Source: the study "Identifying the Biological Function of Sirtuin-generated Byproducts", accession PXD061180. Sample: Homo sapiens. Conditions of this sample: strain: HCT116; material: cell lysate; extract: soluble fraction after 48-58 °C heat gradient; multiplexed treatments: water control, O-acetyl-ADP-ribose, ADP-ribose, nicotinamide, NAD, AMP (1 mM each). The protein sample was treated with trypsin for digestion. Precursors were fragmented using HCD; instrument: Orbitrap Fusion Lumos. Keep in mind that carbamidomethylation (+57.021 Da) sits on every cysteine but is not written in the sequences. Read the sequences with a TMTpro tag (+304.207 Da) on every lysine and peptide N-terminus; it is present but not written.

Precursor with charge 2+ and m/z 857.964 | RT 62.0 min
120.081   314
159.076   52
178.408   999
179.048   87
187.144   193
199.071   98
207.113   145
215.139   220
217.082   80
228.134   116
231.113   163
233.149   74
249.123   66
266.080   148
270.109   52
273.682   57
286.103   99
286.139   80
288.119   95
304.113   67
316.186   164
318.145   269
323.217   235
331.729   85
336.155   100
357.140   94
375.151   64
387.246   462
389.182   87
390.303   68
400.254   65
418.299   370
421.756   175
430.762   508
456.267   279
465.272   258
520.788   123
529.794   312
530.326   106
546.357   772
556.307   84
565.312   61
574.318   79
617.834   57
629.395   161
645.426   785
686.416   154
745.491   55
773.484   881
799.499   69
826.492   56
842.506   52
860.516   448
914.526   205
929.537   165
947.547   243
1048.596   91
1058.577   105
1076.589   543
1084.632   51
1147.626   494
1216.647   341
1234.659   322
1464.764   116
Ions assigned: 233.149: y2, 418.299: b1, 546.357: b2, 645.426: b3, 773.484: b4, 860.516: b5, 947.547: b6, 1076.589: b7, 1147.626: b8, 1234.659: b9, 215.139: y2-H2O, 316.186: y3-H2O, 842.506: b5-H2O, 929.537: b6-H2O, 1058.577: b7-H2O, 1216.647: b9-H2O, 1464.764: b11-H2O, 390.303: a1, 745.491: a4, 1048.596: a7, 159.076: internal AS, 199.071: internal SE-H2O, 217.082: internal SE, 228.134: internal QV, 231.113: internal FT-H2O, 249.123: internal FT, 270.109: internal SEA-H2O, 286.103: internal SSE-H2O, 288.119: internal SEA, 304.113: internal SSE, 318.145: internal SFT-H2O, 336.155: internal SFT, 375.151: internal SSEA, 120.081: immonium F
Proposed peptide: IQVQSSEASFTLT - 99%
Molecular formula: C69[13C]7H124N16[15N]2O26
Theoretical neutral mass: 1713.9110 Da
Cleavages seen: 10 of 12
Protein: A-kinase anchor protein 12 (AKAP12, Q02952)
Position in protein: 1410-1422
Organism: Homo sapiens
Precursor neutral mass: 1713.913 Da
Order not shown by the fragments: F10-T11, L12-T13